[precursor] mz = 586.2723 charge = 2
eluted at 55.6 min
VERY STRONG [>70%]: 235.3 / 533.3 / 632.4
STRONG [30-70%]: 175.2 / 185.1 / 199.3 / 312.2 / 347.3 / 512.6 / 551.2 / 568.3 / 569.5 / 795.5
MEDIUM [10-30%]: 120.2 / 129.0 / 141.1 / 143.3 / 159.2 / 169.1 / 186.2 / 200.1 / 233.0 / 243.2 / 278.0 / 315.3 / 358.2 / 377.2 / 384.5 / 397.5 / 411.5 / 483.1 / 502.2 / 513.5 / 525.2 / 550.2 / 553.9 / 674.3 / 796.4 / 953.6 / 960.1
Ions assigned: y1 +R (175.2), y3 +TA (347.3), y5 +AD (533.3), y6 +V (632.4), y7 +Y (795.5), b3 +DFN (377.2), a2 (235.3), imm. F (120.2), y7 isotope (796.4)
Peptide: DFNYVADTAR, 0.99
PTMs: none
Elemental formula: C51H74N14O18
Theoretical neutral mass: 1170.5306 Da
Precursor error: -0.4 ppm
Intensity explained: 36%
Bonds covered: 5 of 9
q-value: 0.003
Protein's organism: Deinococcus radiodurans
Residues the ladder does not order: D1-N3, A6-D7, T8-A9

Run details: Digested with trypsin. Frag. method: HCD. Fragment tolerance: 0.5 m/z.